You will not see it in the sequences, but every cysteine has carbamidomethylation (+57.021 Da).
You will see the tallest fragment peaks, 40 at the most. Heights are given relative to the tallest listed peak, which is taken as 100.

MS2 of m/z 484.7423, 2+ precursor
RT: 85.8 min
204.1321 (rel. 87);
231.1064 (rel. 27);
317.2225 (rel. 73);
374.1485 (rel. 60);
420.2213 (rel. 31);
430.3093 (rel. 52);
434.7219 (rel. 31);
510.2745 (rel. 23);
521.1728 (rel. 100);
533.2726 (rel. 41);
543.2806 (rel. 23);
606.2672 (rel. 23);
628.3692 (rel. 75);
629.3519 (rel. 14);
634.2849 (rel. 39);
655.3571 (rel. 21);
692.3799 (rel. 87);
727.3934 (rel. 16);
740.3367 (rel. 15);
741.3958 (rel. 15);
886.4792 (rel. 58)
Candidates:
1. EFDM(+15.99)LLGK	99%
Modifications: oxidation on M4; Precursor mass error: +1.6 ppm; Cleavages seen: 4 of 7; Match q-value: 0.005
Annotation:
y2	204.1321
y3	317.2225
y7 2+	420.2213
y4	430.3093
b4-H2O	521.1728
y6-CH4SO	628.3692

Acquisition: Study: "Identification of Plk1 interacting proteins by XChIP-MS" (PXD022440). Species sampled: Xenopus laevis. The sample: material: chromatin immunoprecipitate from sperm nuclei replicated in egg extract; extract: formaldehyde cross-linked chromatin immunoprecipitation, in-gel tryptic digest. The protease used was trypsin. Instrument used: TripleTOF 4600.